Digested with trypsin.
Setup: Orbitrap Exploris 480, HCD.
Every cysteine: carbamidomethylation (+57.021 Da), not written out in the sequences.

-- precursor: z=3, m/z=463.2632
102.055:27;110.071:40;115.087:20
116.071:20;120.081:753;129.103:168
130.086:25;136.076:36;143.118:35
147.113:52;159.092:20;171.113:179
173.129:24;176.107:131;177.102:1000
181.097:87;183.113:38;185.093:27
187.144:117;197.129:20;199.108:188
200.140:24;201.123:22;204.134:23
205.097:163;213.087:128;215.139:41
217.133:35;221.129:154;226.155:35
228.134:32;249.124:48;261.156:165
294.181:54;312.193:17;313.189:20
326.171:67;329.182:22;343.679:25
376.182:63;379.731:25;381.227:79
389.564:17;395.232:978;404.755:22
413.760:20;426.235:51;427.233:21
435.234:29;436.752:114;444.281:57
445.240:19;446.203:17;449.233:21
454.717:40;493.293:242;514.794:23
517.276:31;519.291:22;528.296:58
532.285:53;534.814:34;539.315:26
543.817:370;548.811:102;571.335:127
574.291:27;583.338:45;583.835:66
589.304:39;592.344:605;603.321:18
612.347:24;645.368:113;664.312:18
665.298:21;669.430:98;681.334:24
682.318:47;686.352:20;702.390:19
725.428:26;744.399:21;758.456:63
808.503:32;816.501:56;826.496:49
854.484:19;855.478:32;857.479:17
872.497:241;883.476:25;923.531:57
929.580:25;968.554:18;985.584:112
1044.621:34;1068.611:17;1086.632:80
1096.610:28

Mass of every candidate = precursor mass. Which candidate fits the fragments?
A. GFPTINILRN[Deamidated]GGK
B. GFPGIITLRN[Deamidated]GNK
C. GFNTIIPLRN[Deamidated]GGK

Result: A, GFPTINILRN[Deamidated]GGK. How many b and y ions match? 16 for A, 8 for B and 8 for C.

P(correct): 99%
Assigned peaks: 147.113 (y1) | 204.134 (y2) | 261.156 (y3) | 376.182 (y4) | 532.285 (y5) | 645.368 (y6) | 758.456 (y7) | 379.731 (y7^2+) | 872.497 (y8) | 436.752 (y8^2+) | 985.584 (y9) | 493.293 (y9^2+) | 1086.632 (y10) | 543.817 (y10^2+) | 592.344 (y11^2+) | 395.232 (y11^3+) | 205.097 (b2) | 129.103 (y1-18) | 130.086 (y1-17) | 855.478 (y8-17) | 968.554 (y9-17) | 1068.611 (y10-18) | 534.814 (y10-18^2+) | 583.338 (y11-18^2+) | 583.835 (y11-17^2+) | 177.102 (a2) | 171.113 (int PT-28) | 181.097 (int PT-18) | 187.144 (int TI-28) | 197.129 (int TI-18) | 199.108 (int PT) | 200.140 (int IN-28) | 215.139 (int TI) | 228.134 (int IN) | 294.181 (int PTI-18) | 312.193 (int PTI) | 329.182 (int TIN) | 426.235 (int PTIN) | 120.081 (Imm-F)